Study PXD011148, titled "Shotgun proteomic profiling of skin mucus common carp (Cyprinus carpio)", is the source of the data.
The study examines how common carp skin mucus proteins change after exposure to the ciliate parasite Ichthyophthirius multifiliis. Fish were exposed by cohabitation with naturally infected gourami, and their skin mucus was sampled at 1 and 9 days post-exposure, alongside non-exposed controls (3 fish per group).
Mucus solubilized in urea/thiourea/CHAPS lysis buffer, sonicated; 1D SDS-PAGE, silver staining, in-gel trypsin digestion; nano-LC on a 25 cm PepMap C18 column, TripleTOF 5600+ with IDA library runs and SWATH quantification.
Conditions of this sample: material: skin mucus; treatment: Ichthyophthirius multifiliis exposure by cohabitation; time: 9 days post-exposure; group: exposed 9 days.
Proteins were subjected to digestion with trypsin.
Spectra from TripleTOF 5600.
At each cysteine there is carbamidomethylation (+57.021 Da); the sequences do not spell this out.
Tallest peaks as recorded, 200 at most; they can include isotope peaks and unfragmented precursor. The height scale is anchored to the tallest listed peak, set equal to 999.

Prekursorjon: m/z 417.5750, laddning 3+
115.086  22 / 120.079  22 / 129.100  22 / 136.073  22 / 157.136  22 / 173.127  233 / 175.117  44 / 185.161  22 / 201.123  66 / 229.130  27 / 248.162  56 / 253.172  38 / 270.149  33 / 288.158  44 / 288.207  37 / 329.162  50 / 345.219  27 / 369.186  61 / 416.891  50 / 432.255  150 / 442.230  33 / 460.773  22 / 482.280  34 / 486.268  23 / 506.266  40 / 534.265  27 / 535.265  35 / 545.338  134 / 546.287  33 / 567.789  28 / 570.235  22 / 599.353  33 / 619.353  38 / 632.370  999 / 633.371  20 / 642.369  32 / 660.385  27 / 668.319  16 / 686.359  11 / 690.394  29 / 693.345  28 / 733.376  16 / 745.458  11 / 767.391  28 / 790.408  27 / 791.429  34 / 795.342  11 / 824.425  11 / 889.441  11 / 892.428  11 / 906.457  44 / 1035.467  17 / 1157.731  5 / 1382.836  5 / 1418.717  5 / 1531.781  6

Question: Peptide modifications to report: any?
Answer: No.

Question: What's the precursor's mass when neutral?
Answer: It comes to 1249.703 Da, via (m/z − 1.00728) × 3.

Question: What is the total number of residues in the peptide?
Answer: Peptide length = 11 residues.

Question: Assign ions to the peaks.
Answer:
Imm-Y	136.073
a2	173.127
y1	175.117
b2	201.123
y2	288.207
y4	545.338
b6	619.353
y5	632.370
y5 13C	633.371

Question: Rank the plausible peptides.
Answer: LSLAAYSEKLR
Probability correct: 95%

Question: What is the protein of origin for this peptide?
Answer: Stathmin-like 3 (A0A8C1KRC3), residues 1 to 11.